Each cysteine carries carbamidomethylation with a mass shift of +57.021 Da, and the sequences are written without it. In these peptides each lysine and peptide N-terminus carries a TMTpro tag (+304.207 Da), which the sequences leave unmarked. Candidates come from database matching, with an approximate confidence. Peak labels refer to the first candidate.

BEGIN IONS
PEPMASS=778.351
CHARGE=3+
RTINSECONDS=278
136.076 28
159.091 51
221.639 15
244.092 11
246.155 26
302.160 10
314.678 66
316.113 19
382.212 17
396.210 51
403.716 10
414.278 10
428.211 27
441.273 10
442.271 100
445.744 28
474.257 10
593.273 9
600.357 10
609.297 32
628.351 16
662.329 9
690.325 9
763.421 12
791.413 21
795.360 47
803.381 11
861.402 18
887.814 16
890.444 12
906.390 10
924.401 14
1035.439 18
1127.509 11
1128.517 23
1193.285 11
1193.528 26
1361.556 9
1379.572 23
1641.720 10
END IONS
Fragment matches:
246.155	y(2)
609.297	y(5)
795.360	y(7)
924.401	y(8)
442.271	b(1)
221.639	b(1)(2+)
628.351	b(2)
314.678	b(2)(2+)
791.413	b(3)
396.210	b(3)(2+)
445.744	b(4)(2+)
474.257	b(5)(2+)
906.390	y(8)-H2O
1035.439	y(9)-H2O
1379.572	y(13)-CH4SO
414.278	a(1)
600.357	a(2)
763.421	a(3)
244.092	internal-GEG
316.113	internal-EEG
136.076	immonium Y
159.091	immonium W
Rank 1: HWYVGEGM[Oxidation]EEGEFSEAR [secure, 99%]
PTMs: oxidation on M8
Elemental formula: C96[13C]7H146N24[15N]2O34S
Calculated monoisotopic mass: 2332.0391 Da
Share of listed intensity explained: 71%
Backbone bonds with an ion: 9 of 16
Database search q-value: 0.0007
Specificity: one end was not made by the enzyme

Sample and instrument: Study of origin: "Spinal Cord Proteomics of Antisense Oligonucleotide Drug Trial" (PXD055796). Derived from Homo sapiens. Sample details: run type: fraction series; material: spinal cord tissue; extract: high-pH reversed-phase peptide fraction; fraction: 49. The proteins underwent trypsin digestion. Which instrument and fragmentation? Orbitrap Astral and HCD.